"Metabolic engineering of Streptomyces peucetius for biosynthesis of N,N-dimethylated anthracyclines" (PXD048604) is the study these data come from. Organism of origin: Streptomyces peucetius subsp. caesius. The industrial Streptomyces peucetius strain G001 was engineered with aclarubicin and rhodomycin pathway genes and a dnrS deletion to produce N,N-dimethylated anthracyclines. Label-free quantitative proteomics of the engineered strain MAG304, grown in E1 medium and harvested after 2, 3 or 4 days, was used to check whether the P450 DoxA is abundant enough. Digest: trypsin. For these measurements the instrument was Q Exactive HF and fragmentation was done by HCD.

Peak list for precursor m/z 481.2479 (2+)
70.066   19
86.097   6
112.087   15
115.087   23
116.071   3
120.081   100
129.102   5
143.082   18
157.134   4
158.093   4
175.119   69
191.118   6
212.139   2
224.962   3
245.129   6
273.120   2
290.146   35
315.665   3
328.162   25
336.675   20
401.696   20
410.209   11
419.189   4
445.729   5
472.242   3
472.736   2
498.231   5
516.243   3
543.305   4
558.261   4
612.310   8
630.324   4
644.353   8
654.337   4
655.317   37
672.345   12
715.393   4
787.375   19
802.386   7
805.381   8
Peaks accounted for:
175.119 → y1
419.189 → y3
410.209 → y6++
445.729 → y7++
143.082 → b2
543.305 → b5
672.345 → b6
336.675 → b6++
787.375 → b7
158.093 → y1-NH3
273.120 → y2-NH3
558.261 → y4-NH3
802.386 → y6-NH3
401.696 → y6-NH3++
654.337 → b6-H2O
655.317 → b6-NH3
328.162 → b6-NH3++
115.087 → a2
644.353 → a6
472.242 → parent-H2O++
472.736 → parent-NH3++
245.129 → int(FP)
498.231 → int(PRED)
70.066 → immonium P
112.087 → immonium R-NH3
120.081 → immonium F
Possible peptides:
1) AAFPREDR (0.99)
Modifications: none; Calculated monoisotopic mass: 960.4777 Da; Bond coverage: 5 of 7; Measured neutral mass: 960.481 Da; Termini: one end was not made by the enzyme; Order not fixed by the main ion series: F3-R5